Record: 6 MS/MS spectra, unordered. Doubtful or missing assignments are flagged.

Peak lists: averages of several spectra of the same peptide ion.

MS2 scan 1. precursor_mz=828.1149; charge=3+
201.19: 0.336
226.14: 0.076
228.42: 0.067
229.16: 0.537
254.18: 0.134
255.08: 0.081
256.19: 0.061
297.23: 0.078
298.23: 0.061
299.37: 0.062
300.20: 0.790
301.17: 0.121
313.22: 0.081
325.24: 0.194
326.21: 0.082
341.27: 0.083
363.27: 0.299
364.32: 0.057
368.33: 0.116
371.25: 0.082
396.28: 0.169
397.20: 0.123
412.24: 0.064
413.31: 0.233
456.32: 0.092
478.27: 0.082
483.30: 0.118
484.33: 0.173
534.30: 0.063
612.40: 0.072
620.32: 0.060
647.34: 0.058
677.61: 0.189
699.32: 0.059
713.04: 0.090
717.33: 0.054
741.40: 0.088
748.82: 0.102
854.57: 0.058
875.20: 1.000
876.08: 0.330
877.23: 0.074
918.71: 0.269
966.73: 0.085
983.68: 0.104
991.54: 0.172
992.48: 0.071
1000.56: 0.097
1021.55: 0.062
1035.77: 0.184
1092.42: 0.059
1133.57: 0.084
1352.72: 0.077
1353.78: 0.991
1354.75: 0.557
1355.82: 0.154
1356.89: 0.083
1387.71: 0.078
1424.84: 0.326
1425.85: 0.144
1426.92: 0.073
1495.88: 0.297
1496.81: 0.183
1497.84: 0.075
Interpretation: DLALAYSPGVAAPC(cam)L(+6)EIEKDPL(+6)K
Reliability: confident
Peaks accounted for: 201.19 a(2)+; 229.16 b(2)+; 300.20 b(3)+; 363.27 y(3)+; 364.32 y(3)+ iso1; 368.33 y(6)++; 396.28 b(4)-NH3+; 413.31 b(4)+; 456.32 a(5)+; 478.27 y(4)+; 484.33 b(5)+; 647.34 b(6)+; 677.61 y(11)++; 713.04 y(12)++; 748.82 y(13)++; 875.20 y(16)++; 918.71 y(17)++; 1035.77 y(19)++; 1092.42 y(20)++; 1353.78 y(11)+; 1354.75 y(11)+ iso1; 1424.84 y(12)+; 1425.85 y(12)+ iso1; 1495.88 y(13)+; 1496.81 y(13)+ iso1

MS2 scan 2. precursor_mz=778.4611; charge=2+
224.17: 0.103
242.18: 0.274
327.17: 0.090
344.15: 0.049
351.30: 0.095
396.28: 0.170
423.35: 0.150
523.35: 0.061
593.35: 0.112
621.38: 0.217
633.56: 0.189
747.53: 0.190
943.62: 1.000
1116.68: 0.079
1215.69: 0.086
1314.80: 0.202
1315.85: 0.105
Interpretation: QLTAQAPVDPIVL(+6)GK
Reliability: probable
Peaks accounted for: 224.17 b(2)-H2O+; 242.18 b(2)+; 396.28 b(4)-H2O+; 747.53 y(7)+; 943.62 y(9)+; 1116.68 b(11)-H2O+; 1215.69 b(12)-H2O+; 1314.80 y(13)+; 1315.85 y(13)+ iso1

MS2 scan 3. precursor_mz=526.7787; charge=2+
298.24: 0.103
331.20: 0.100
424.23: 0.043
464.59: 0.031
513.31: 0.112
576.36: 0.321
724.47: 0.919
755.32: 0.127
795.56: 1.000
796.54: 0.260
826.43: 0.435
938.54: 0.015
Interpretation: GAEAMQAAGL(+6)K
Reliability: possible
Peaks accounted for: 576.36 y(6)-NH3+; 724.47 y(7)+; 795.56 y(8)+; 796.54 y(8)+ iso1

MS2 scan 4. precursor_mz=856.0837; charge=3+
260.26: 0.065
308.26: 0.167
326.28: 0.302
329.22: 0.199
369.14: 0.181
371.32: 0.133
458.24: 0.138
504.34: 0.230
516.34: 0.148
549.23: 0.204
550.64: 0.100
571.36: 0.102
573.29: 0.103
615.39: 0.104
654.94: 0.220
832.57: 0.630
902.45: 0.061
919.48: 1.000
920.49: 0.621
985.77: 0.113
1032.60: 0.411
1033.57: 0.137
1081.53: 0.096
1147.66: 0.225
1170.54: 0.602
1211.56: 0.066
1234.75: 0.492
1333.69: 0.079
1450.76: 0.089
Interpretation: ELTVQATTGTNSESDLSSIQDEIK
Reliability: probable
Peaks accounted for: 260.26 y(2)+; 326.28 b(3)-H2O+; 371.32 y(3)-H2O+; 504.34 y(4)+; 571.36 b(5)+; 615.39 y(5)-NH3+; 832.57 y(7)+; 919.48 y(8)+; 920.49 y(8)+ iso1; 1032.60 y(9)+; 1033.57 y(9)+ iso1; 1147.66 y(10)+; 1234.75 y(11)+; 1450.76 y(13)+

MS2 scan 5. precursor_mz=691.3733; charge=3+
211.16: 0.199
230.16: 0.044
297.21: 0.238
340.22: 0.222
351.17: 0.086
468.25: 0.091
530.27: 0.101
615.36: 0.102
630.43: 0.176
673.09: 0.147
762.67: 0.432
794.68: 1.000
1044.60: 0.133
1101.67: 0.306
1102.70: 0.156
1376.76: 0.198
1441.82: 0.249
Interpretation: LNSAVFPGGQGGPL(+6)M(ox)HVIAGK
Reliability: possible
Peaks accounted for: 211.16 b(2)-NH3+; 297.21 b(3)-H2O+; 468.25 b(5)-NH3+; 530.27 y(16)+++; 615.36 y(12)++ or b(6)-NH3+; 794.68 y(16)++; 1044.60 y(10)+; 1101.67 y(11)+; 1102.70 y(11)+ iso1

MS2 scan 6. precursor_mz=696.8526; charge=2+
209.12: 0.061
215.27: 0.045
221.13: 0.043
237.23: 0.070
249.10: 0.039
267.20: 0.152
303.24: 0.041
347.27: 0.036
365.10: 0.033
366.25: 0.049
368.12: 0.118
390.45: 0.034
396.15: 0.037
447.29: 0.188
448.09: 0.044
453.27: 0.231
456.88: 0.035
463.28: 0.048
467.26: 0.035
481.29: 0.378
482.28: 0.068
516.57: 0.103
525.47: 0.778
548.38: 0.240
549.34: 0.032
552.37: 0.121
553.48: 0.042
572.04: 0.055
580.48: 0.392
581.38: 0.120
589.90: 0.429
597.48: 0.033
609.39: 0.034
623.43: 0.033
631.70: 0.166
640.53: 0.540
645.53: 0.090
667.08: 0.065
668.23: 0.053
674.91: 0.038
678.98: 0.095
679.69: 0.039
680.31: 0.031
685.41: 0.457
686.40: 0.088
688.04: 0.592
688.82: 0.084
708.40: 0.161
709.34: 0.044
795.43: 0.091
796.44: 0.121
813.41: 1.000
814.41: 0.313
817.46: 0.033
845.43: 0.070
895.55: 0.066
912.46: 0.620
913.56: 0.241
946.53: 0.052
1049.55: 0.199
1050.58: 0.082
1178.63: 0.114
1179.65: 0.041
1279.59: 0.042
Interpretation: ITEHVQHTGSQR
Reliability: confident
Peaks accounted for: 215.27 b(2)+; 303.24 y(2)+; 447.29 y(4)+; 448.09 y(4)+ iso1; 453.27 a(4)+; 456.88 y(8)++; 463.28 b(4)-H2O+; 481.29 b(4)+; 482.28 b(4)+ iso1; 525.47 y(9)++; 548.38 y(5)+; 549.34 y(5)+ iso1; 552.37 a(5)+; 580.48 b(5)+; 581.38 b(5)+ iso1; 589.90 y(10)++; 640.53 y(11)++; 685.41 y(6)+; 686.40 y(6)+ iso1; 688.04 precursor-H2O++; 708.40 b(6)+; 709.34 b(6)+ iso1; 795.43 y(7)-H2O+; 796.44 y(7)-NH3+; 813.41 y(7)+; 814.41 y(7)+ iso1; 817.46 a(7)+; 845.43 b(7)+; 895.55 y(8)-NH3+; 912.46 y(8)+; 913.56 y(8)+ iso1; 946.53 b(8)+; 1049.55 y(9)+; 1050.58 y(9)+ iso1; 1178.63 y(10)+; 1179.65 y(10)+ iso1; 1279.59 y(11)+

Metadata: The biological material was derived from Escherichia coli. MS/MS fragmentation: HCD. Fragment tolerance: 0.5 m/z.